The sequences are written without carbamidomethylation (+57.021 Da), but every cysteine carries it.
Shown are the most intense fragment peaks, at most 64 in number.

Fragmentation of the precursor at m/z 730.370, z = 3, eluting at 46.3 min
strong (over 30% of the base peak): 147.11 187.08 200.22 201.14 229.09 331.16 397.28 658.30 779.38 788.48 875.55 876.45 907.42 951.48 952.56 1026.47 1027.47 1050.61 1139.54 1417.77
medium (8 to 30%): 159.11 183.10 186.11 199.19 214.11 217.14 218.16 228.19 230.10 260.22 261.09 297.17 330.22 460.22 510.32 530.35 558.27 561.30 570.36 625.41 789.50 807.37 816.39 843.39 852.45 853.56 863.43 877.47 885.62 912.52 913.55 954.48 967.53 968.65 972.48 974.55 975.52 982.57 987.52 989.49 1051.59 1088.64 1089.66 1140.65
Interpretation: GLHPSGFTDNLVYNLDDLAK
Match probability: 0.90
Also possible: ADGSQAQITDLNVSYDIHLK as its M+1 isotope - 0.05
Elemental formula: C98H149N25O32
Share of listed intensity explained: 40%
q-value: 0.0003
Protein's organism: Nitrosopumilus maritimus
Precursor neutral mass: 2188.088 Da
Ion assignments for the first candidate: y1 147.11; y2-H2O 200.22; y2-NH3 201.14; y2 218.16; y3 331.16; y5 561.30; b11++ 570.36; b8-H2O 779.38; y7 788.48; y7 iso1 789.50; b16-H2O++ 863.43; b9 912.52; y8 951.48; y8 iso1 952.56; b10 1026.47; b10 iso1 1027.47; y9 1050.61; y9 iso1 1051.59; b11 1139.54; b11 iso1 1140.65

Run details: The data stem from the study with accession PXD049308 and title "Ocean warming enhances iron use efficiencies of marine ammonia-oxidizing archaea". Sample: Nitrosopumilus maritimus SCM1. Enzymatic digestion was performed using trypsin. MS used: Orbitrap Fusion. Fragment tolerance: 0.5 m/z.